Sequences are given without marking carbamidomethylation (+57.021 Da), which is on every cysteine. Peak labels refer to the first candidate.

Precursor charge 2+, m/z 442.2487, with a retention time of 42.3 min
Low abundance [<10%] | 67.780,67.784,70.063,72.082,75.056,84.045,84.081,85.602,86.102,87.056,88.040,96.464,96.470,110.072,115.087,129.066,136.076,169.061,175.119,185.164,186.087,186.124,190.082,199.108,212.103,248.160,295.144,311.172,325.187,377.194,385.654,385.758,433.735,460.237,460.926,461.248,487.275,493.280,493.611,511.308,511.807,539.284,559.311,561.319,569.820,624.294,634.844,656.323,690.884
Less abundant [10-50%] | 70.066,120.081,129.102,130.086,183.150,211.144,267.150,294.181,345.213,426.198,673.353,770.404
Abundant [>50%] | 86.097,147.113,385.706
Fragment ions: 147.113 (y1), 248.160 (y2), 345.213 (y3), 460.237 (y4), 559.311 (y5), 673.353 (y6), 770.404 (y7), 385.706 (y7^2+), 211.144 (b2), 325.187 (b3), 539.284 (b5), 129.102 (y1-H2O), 130.086 (y1-NH3), 656.323 (y6-NH3), 377.194 (y7-NH3^2+), 183.150 (a2), 433.735 (precursor-NH3^2+), 199.108 (PT internal), 212.103 (PN internal), 311.172 (PNV internal), 426.198 (PNVD internal), 70.066 (P immonium), 72.082 (V immonium), 84.081 (K-NH3 immonium), 86.097 (L/I immonium), 87.056 (N immonium), 88.040 (D immonium)
Candidate sequences:
- LPNVDPTK: 0.99
Modifications: none; Chemical formula: C39H66N10O13; Monoisotopic mass: 882.4811 Da; Mass error: +2.0 ppm; Intensity explained: 78%; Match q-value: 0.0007; Observed mass: 882.483 Da; Order not fixed by the main ion series: none

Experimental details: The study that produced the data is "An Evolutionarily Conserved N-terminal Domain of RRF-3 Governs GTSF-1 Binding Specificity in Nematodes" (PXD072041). The study's record names Caenorhabditis briggsae and Pristionchus pacificus. Conditions of this sample: material: whole animals (gravid adults); genotype: wild type; treatment: IgG control (rabbit IgG); time: adult; extract: immunoprecipitation. The protein sample was treated with trypsin for digestion. MS instrument: Q Exactive Plus | fragmentation: HCD.